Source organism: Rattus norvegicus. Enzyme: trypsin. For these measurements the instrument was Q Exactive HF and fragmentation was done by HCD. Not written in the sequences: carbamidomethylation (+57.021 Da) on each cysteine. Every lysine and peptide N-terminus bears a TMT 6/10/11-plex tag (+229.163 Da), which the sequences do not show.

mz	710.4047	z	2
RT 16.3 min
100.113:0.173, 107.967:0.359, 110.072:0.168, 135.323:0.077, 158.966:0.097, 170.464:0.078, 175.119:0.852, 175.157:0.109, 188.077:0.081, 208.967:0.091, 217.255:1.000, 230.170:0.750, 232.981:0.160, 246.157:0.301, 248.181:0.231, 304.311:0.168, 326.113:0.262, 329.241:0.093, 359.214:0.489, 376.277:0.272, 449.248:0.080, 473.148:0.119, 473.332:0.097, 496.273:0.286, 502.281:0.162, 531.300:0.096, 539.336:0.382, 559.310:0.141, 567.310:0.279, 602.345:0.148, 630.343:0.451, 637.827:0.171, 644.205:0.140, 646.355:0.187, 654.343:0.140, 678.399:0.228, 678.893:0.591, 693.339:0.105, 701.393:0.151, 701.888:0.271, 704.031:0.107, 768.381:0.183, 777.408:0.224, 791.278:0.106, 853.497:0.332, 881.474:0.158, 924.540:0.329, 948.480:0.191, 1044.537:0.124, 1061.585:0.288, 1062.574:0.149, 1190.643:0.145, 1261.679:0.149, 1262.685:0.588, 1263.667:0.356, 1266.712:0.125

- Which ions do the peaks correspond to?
  y1 376.277; y2 539.336; y5 853.497; y6 924.540; y7 1061.585; y7++ 531.300; b1 359.214; b2 496.273; b3 567.310; b4 654.343; b5 768.381; b6 881.474; b7 1044.537; prec-H2O++ 701.393; prec-NH3++ 701.888; immonium H 110.072; cleaved tag 230.170

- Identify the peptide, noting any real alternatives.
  {"EHASNIYK": "99%"}

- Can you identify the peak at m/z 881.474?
  Peak at m/z 881.474, assigned b6: the first 6 residues (EHASNI), charge 1+.

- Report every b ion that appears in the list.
  b1, b2, b3, b4, b5, b6 and b7.